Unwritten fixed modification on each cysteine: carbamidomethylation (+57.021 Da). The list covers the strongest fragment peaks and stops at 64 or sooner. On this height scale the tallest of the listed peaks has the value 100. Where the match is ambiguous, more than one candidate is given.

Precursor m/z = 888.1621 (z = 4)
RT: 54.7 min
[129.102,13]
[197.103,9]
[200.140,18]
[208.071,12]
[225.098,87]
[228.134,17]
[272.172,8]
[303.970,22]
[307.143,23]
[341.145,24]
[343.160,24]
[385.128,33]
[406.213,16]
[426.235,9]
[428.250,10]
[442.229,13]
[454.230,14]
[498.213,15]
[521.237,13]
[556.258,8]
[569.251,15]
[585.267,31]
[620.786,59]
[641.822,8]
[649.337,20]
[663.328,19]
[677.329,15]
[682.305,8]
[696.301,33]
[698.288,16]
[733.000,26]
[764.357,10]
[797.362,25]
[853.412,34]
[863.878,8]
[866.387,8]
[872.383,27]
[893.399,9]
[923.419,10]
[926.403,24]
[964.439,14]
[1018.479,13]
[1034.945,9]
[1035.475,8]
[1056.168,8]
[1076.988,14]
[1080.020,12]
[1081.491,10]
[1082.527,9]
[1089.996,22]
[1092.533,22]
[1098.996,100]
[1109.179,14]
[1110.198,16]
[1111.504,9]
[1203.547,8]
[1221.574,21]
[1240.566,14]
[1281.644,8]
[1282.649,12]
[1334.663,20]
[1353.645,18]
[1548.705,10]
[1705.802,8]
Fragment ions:
y2 +CK: 307.14
y3 +V: 406.21
y4 +D: 521.24
y5 +K: 649.34
y6 +D: 764.36
y7 +E: 893.40
y8 +A: 964.44
y9 +F: 1111.50
y9++: 556.26
y15: 1705.80
y15++: 853.41
y19++: 1099.00
y19+++: 733.00
y29+++: 1109.18
b2 +SH: 225.10
b3 +C: 385.13
b4 +I: 498.21
b5 +A: 569.25
b6 +E: 698.29
b7 +V: 797.36
b8 +E: 926.40
b10++ +KD: 585.27
b11 +A: 1240.57
b11++: 620.79
b12 +I: 1353.65
b12++: 677.33
y1-H2O: 129.10
y19-H2O++: 1090.00
a2: 197.10
int. NL-CO: 200.14
int. NL: 228.13
int. KDAI: 428.25
Candidate: SHCIAEVEKDAIPENLPPLTADFAEDKDVCK and a calcium ion in place of two protons (+37.947 Da), position not fixed by the fragments (90%)
From protein: Albumin (ALB, P02769)
Location: 310-340
Species: Bos taurus
Measured neutral mass: 3548.619 Da

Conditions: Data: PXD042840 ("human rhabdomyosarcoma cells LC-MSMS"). Derived from Homo sapiens. Experimental condition: run type: blank. The digesting enzyme was trypsin. Instrument: Q Exactive HF, HCD.